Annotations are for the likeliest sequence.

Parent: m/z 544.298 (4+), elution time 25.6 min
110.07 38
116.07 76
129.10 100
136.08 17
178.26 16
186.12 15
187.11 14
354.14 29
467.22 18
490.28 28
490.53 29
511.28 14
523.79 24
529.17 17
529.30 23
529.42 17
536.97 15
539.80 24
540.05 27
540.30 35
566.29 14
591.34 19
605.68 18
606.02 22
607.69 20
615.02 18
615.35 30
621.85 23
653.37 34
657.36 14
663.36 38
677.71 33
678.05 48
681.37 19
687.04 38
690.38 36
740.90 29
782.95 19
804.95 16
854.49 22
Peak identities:
y1	116.07
y2	187.11
y11^2	621.85
y12^2	690.38
y13^2	740.90
y14^2	804.95
y14^3	536.97
y15^2	854.49
y16^3	607.69
y17^3	653.37
y17^4	490.28
b3	354.14
b4	467.22
b5	566.29
b17^3	663.36
b18^3	687.04
y12-H2O^2	681.37
prec-H2O^4	539.80
prec-NH3^4	540.05
Imm-H	110.07
y17^4 13C	490.53
prec-NH3^4 13C	540.30
Call: TDHLVKTHTRVSVQRTQAP
Reliability: 99%
Theoretical neutral mass: 2173.1716 Da; Intensity explained: 57%; Cleavages seen: 9 of 18; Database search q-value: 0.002; Protein match: Small ribosomal subunit protein uS5 (RPS2, P15880); Taxon: Homo sapiens; Order not shown by the fragments: T1-D2, T9-Q17

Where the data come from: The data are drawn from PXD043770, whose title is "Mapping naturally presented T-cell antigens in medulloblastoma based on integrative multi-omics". Sample from Homo sapiens. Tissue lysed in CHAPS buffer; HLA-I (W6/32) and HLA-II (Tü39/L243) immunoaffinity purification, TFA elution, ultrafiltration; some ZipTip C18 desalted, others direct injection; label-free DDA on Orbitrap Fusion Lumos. The sample: material: brain tumor tissue; clinical group: medulloblastoma; extract: HLA class II immunoprecipitation (Tü39 and L243). Protease digestion: not performed. Tandem mass spectra were obtained on Orbitrap Fusion Lumos by means of HCD fragmentation.